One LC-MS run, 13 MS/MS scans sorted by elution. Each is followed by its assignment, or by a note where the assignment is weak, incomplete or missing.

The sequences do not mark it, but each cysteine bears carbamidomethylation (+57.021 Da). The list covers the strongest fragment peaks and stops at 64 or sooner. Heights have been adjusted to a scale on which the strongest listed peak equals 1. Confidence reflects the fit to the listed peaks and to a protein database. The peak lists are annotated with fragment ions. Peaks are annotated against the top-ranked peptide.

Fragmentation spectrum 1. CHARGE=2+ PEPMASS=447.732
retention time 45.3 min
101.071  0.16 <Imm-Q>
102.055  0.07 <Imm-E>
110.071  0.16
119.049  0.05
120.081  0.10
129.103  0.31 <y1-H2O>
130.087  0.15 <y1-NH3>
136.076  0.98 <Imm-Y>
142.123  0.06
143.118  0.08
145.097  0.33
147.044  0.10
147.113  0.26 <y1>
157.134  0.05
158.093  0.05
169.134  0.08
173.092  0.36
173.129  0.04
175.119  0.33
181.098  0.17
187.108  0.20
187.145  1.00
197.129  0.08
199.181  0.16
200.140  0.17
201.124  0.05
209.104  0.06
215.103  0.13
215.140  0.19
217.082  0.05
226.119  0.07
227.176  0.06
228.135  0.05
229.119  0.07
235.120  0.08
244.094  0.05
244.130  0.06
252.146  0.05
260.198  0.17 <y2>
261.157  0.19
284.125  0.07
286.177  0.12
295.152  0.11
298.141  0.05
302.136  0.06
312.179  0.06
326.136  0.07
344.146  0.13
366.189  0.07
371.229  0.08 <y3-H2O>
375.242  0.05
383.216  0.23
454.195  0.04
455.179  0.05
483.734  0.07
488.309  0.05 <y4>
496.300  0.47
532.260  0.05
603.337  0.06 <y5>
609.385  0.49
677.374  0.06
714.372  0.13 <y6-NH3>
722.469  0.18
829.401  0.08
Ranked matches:
#1 YQDVEIK (confidence 0.98)
Modifications: none
Share of listed intensity explained: 25%
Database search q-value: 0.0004
Protein: Uncharacterized protein (HMPREF0397_1025, D5RCU0)
Species: Fusobacterium nucleatum
Probably mixed in: TAIIIAHR [z=2] - 173.092: b2; 175.119: y1; 286.177: b3; 312.179: y2; 383.216: y3; 496.300: y4; 609.385: y5; 722.469: y6

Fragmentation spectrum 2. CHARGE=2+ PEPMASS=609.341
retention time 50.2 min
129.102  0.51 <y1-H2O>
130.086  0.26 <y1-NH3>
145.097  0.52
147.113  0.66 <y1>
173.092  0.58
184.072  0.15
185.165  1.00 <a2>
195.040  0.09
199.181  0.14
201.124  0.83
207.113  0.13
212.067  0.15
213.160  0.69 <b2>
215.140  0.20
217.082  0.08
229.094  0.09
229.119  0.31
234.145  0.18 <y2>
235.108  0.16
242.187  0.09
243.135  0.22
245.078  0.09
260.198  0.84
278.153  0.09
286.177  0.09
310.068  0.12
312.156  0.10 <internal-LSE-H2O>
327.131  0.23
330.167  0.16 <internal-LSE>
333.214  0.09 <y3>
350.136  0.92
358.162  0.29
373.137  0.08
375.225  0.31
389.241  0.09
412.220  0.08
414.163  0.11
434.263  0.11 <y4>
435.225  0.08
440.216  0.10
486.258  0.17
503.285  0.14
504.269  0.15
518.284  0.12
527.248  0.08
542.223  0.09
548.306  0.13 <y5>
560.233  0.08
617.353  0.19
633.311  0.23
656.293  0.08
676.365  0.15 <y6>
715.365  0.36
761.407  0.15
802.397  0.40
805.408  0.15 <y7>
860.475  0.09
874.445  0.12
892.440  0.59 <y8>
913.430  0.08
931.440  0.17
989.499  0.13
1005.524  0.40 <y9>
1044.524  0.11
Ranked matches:
#1 VLLSEQNTVSK (confidence 0.99)
Modifications: none
Share of listed intensity explained: 34%
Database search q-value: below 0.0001
Protein: Acetaldehyde dehydrogenase (Acetylating) (HMPREF0397_1819, D5RF33)
Species: Fusobacterium nucleatum
Probably mixed in: TALESPDNIEK [z=2] - 173.092: b2; 286.177: b3; 389.241: y3; 503.285: y4; 715.365: y6; 802.397: y7; 931.440: y8; 1044.524: y9

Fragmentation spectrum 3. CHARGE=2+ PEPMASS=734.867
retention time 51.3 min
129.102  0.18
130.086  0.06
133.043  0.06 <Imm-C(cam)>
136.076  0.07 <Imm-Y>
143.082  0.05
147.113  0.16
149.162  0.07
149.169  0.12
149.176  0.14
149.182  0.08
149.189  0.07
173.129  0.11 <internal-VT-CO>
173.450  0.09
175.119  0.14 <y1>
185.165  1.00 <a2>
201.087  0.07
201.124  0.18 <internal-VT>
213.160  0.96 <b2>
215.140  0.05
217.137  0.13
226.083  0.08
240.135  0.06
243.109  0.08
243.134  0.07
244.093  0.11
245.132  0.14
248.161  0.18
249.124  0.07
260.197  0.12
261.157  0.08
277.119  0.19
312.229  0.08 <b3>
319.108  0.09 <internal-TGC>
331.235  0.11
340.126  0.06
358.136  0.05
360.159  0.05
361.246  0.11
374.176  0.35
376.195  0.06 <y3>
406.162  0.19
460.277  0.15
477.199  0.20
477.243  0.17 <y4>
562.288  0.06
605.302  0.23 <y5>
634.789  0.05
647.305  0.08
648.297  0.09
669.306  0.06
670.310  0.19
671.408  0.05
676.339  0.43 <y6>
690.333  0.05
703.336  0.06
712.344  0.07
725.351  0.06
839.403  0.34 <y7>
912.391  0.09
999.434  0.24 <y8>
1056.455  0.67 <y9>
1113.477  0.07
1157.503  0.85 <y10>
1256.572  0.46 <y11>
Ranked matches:
#1 VIVTGCYAQTNSR (confidence 0.99)
Modifications: only the fixed ones
Share of listed intensity explained: 57%
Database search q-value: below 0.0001
Protein: tRNA methylthiotransferase YqeV (yqeV, D5RD62)
Species: Fusobacterium nucleatum

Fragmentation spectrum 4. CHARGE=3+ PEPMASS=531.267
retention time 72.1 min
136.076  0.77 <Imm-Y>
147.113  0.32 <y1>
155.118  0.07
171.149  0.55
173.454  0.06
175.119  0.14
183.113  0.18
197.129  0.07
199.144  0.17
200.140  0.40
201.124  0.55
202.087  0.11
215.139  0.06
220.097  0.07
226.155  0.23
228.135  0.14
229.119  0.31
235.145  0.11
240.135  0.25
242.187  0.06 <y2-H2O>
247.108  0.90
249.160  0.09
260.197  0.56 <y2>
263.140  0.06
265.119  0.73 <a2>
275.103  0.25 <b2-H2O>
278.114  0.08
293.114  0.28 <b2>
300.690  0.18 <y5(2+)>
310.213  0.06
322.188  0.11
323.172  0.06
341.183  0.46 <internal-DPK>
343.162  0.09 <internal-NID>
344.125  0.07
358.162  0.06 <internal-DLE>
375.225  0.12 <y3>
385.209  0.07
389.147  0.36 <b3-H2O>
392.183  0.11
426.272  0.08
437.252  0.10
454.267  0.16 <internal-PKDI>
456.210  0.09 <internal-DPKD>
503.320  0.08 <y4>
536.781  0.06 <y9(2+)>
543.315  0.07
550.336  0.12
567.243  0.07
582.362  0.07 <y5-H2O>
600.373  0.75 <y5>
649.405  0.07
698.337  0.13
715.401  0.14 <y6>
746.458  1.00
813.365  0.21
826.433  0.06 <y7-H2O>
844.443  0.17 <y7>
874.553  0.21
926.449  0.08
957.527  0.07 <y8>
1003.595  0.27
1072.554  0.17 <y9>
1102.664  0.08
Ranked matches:
#1 EYNIDLEDPKDIK (confidence 0.99)
Modifications: none
Share of listed intensity explained: 44%
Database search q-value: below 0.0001
Protein: Nucleotide sugar dehydrogenase (wbtE, D5RFH2)
Species: Fusobacterium nucleatum

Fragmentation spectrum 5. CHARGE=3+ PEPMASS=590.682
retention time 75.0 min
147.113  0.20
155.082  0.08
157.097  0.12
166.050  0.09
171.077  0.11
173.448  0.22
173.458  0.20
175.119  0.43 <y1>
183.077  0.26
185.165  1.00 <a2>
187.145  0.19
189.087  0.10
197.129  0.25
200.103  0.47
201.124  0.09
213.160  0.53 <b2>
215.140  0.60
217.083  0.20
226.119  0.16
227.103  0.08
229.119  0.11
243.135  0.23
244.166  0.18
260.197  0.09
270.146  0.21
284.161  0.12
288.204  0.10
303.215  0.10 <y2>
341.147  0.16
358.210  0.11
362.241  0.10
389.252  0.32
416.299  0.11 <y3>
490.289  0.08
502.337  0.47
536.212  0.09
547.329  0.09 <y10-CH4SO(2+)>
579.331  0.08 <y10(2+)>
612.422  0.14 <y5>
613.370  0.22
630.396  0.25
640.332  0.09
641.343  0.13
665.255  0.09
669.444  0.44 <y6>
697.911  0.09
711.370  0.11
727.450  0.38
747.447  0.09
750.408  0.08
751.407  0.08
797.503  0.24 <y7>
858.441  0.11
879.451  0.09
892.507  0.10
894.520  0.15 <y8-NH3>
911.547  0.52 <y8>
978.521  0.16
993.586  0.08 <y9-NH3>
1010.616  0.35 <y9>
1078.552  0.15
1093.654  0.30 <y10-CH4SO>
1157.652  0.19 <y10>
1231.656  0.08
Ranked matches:
#1 LVVSTIM(ox)VNQGPVLKR (confidence 0.99)
Modifications: oxidation on M7
Share of listed intensity explained: 37%
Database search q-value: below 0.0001
Protein: Large ribosomal subunit protein uL22 (rplV, Q8RIG0)
Species: Fusobacterium nucleatum
Probably mixed in: TDLYAQGYFAYDSKK [z=3] - 147.113: y1; 217.083: b2; 362.241: y3; 640.332: y5; 711.370: y6; 858.441: y7

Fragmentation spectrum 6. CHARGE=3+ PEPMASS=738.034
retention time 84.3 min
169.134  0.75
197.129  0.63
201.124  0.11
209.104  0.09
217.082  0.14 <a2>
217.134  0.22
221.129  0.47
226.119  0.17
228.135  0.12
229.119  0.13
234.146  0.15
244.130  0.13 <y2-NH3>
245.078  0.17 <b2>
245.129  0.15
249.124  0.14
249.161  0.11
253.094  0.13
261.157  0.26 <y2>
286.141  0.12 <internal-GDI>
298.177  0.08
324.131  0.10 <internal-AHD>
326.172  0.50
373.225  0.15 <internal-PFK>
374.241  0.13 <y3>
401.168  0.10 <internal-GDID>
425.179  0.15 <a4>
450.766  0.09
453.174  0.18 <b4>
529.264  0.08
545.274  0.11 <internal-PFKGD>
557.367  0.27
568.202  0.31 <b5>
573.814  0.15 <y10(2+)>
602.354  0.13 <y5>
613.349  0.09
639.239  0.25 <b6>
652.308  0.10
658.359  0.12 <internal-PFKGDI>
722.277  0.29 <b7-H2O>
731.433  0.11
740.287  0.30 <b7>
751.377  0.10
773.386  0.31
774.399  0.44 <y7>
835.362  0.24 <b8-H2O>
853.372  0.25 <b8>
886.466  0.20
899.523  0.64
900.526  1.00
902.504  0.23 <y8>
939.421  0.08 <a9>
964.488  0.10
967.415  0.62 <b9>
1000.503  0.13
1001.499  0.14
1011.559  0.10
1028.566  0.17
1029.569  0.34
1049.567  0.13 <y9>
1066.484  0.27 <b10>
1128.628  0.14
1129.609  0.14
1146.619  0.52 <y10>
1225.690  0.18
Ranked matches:
#1 DEAHDATLNVPFKGDIDLNK (confidence 0.99)
Modifications: none
Share of listed intensity explained: 42%
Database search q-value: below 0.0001
Protein: Tyrosine phenol-lyase (tpl, Q8RHM6)
Species: Fusobacterium nucleatum
Probably mixed in: TFPVEPASSPLLSK [z=2] - 234.146: y2; 249.124: b2; 557.367: y5; 731.433: y7; 899.523: y9; 1028.566: y10

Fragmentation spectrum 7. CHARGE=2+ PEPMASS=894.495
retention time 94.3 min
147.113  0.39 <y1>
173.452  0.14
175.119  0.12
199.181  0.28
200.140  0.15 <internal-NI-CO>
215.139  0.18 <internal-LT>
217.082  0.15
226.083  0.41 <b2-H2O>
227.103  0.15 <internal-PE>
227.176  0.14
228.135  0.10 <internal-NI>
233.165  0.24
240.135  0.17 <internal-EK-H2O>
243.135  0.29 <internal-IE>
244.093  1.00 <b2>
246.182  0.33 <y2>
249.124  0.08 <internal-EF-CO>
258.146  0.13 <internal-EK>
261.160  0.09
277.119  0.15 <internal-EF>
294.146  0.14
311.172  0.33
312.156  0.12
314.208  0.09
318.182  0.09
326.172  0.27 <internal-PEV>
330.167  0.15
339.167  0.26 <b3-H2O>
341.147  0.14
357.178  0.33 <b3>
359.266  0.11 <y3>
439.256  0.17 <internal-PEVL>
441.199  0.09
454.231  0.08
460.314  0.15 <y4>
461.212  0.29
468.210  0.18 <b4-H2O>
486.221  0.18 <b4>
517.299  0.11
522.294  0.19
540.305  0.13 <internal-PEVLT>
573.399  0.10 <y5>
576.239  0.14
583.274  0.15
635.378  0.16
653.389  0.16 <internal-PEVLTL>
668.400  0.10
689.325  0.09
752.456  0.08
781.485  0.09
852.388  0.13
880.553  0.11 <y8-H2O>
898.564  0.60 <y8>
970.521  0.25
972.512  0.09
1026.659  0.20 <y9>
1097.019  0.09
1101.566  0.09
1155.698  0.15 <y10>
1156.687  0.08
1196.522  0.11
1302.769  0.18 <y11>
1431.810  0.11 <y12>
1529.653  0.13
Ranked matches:
#1 ENIEFEKPEVLTLVK (confidence 0.99)
Modifications: none
Share of listed intensity explained: 59%
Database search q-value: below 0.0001
Protein: Polyribonucleotide nucleotidyltransferase (pnp, Q8RIA1)
Species: Fusobacterium nucleatum
Probably mixed in: IISELEMPNEIEIQK [z=2] - 227.176: b2; 314.208: b3; 517.299: y4; 970.521: y8; 1101.566: y9

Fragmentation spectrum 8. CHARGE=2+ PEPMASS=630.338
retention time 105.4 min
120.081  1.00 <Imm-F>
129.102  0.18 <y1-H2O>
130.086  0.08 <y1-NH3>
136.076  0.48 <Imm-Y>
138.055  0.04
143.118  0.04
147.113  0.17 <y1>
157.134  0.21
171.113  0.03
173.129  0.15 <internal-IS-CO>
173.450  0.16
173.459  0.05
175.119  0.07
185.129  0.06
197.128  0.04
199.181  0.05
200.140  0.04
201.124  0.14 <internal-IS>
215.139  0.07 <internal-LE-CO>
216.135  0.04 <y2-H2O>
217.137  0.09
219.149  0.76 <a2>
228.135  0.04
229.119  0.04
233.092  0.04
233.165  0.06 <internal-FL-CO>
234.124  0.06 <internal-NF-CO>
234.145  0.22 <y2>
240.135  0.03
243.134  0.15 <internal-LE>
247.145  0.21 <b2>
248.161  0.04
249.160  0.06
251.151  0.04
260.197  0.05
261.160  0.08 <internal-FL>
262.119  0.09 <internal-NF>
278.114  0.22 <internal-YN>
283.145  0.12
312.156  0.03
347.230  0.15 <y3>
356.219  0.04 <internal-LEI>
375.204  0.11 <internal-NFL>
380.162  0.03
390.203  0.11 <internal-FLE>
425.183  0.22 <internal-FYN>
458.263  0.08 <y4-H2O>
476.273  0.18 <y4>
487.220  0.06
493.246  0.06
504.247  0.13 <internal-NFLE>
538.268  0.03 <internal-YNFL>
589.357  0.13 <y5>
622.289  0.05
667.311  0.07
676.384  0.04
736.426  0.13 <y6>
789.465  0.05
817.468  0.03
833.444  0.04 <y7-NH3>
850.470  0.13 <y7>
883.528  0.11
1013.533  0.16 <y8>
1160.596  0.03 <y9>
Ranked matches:
#1 VFYNFLEISK (confidence 0.99)
Modifications: none
Share of listed intensity explained: 76%
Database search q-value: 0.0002
Protein: Cytosol non-specific dipeptidase (CJ209_10815, A0A2N6TFG3)
Species: Fusobacterium nucleatum

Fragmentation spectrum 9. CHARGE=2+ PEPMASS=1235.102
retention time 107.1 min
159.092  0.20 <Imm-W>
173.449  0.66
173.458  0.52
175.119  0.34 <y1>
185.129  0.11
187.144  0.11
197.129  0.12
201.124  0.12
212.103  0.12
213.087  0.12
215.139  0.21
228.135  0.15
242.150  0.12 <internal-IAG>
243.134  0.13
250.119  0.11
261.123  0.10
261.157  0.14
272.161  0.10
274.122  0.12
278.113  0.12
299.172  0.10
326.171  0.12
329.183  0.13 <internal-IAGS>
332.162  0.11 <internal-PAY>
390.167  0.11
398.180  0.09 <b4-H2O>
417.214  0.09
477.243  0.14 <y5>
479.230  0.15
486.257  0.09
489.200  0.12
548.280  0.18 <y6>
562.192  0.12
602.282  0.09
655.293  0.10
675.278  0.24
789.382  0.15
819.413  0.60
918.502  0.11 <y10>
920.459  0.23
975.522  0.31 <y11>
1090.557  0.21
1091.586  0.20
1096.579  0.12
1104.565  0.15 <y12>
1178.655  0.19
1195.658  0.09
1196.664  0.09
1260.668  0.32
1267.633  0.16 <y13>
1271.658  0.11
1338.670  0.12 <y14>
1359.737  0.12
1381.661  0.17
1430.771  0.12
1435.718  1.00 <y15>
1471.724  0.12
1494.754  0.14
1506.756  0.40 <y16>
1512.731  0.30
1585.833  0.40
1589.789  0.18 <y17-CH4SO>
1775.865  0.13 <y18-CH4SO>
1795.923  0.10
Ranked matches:
#1 WGATTLWM(ox)APAYEGTGVIAGSASR (confidence 0.90)
Modifications: oxidation on M8
Share of listed intensity explained: 32%
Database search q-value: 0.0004
Protein: Small ribosomal subunit protein uS5 (rpsE, Q8RIH3)
Species: Fusobacterium nucleatum

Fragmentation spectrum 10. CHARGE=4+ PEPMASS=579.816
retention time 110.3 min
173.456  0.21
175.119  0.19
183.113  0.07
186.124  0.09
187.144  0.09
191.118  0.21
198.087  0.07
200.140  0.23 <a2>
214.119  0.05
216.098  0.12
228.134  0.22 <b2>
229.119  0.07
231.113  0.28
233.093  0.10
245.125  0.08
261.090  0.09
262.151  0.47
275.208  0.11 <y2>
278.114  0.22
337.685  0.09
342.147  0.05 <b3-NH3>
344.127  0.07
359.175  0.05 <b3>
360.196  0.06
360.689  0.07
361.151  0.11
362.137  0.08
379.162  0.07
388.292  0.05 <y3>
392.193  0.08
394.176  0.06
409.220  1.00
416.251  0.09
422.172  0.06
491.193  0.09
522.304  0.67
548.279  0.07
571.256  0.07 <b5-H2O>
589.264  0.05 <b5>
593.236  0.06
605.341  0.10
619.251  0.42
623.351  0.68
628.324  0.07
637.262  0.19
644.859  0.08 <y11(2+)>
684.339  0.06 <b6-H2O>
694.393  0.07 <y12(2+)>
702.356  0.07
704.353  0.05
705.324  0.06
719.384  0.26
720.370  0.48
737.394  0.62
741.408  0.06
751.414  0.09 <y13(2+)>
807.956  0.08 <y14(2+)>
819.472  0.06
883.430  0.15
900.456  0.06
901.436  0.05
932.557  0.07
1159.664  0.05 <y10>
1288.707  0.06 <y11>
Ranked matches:
#1 NLMETILNVENSDKDIVIKK (confidence 0.90)
Modifications: none
Share of listed intensity explained: 13%
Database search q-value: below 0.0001
Protein: Glucose-6-phosphate isomerase (pgi, Q8RHH5)
Species: Fusobacterium nucleatum

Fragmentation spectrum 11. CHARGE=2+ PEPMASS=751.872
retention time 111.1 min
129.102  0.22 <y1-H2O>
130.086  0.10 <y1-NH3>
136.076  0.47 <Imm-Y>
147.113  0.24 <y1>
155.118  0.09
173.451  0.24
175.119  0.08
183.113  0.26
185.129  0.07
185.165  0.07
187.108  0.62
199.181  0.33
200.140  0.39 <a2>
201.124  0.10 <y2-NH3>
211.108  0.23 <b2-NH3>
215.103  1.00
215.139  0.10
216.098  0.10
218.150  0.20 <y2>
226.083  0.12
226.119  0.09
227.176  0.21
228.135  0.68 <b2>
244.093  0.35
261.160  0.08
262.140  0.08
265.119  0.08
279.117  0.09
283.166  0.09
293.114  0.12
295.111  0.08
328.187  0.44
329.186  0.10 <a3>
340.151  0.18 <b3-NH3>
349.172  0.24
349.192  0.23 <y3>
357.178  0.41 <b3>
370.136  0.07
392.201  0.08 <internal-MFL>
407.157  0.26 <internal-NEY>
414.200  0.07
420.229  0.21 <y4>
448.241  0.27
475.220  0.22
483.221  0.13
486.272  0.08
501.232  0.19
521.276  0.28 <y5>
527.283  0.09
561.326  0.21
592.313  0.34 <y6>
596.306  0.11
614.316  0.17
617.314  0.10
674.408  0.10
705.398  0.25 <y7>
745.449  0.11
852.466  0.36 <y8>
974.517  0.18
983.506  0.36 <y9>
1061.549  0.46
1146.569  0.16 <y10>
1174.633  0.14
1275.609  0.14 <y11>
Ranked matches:
#1 INEYMFLATAMAK (confidence 0.99)
Modifications: none
Share of listed intensity explained: 44%
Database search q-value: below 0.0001
Protein: DUF4304 domain-containing protein (HMPREF0397_1691, D5REQ6)
Species: Fusobacterium nucleatum
Probably mixed in: DVLLSGGDALLVSDK [z=2] - 215.103: b2; 262.140: y2; 328.187: b3; 349.172: y3; 448.241: y4; 561.326: y5; 674.408: y6; 745.449: y7; 974.517: y10; 1061.549: y11; 1174.633: y12

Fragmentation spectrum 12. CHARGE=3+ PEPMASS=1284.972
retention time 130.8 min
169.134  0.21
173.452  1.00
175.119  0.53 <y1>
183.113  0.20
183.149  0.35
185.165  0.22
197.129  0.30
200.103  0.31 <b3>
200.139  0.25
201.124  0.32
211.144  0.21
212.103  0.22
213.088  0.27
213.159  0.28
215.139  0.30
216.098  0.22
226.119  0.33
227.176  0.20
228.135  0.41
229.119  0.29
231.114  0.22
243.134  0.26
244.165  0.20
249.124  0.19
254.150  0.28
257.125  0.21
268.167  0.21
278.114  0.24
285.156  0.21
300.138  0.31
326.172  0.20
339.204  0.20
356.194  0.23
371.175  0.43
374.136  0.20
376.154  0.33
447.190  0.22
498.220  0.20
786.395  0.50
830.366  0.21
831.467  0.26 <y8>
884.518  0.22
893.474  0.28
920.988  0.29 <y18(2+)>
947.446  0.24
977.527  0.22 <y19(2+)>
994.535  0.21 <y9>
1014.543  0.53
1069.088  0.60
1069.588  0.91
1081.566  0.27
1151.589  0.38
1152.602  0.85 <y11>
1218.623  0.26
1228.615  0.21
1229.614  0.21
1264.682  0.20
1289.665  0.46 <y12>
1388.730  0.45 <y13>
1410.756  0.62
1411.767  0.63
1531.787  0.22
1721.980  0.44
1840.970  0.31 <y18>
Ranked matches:
#1 GAAIGVANYGQMTAGGWMYIGPQGIVHGTYSTILNAGR (confidence 0.60)

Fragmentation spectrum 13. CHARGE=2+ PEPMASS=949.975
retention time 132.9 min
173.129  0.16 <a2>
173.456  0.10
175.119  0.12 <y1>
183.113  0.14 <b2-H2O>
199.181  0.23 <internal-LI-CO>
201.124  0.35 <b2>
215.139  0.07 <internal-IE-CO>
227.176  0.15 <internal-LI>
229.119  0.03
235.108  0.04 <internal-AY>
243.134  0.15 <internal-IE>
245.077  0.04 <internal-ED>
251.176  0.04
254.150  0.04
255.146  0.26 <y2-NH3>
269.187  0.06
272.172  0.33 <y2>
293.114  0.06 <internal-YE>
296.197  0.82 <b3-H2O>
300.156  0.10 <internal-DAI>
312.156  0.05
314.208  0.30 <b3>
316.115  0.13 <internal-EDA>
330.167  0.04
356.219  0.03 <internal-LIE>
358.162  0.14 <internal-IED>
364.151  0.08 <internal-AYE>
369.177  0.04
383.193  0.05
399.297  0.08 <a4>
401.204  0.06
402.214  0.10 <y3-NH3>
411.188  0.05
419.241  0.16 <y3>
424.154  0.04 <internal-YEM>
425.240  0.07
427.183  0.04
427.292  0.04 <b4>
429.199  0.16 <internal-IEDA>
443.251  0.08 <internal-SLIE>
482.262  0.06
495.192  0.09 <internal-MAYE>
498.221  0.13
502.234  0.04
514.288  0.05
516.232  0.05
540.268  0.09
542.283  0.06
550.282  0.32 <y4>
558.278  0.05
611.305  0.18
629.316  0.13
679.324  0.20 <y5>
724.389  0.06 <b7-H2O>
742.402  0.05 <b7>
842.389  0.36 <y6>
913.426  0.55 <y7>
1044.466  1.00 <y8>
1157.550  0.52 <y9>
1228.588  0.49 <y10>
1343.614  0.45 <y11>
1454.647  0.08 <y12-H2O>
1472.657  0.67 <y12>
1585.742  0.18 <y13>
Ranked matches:
#1 ISLIEDAIMAYEMFPR (confidence 0.99)
Modifications: none
Share of listed intensity explained: 86%
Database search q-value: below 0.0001
Protein: ABC transporter, substrate-binding protein, family 5 (oppA2, D5RBS0)
Species: Fusobacterium nucleatum

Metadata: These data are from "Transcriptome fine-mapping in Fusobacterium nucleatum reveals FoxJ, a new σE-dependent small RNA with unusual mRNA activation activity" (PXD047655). Sample from Fusobacterium nucleatum subsp. nucleatum ATCC 23726. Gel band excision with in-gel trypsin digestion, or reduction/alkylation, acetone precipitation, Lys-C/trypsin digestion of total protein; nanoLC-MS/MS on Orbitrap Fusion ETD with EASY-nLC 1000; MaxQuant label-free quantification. Sample conditions: strain: ATCC 23726; material: cells; genome: NZ_CP028109.1. The protease used was trypsin. Acquired on Orbitrap Fusion with HCD.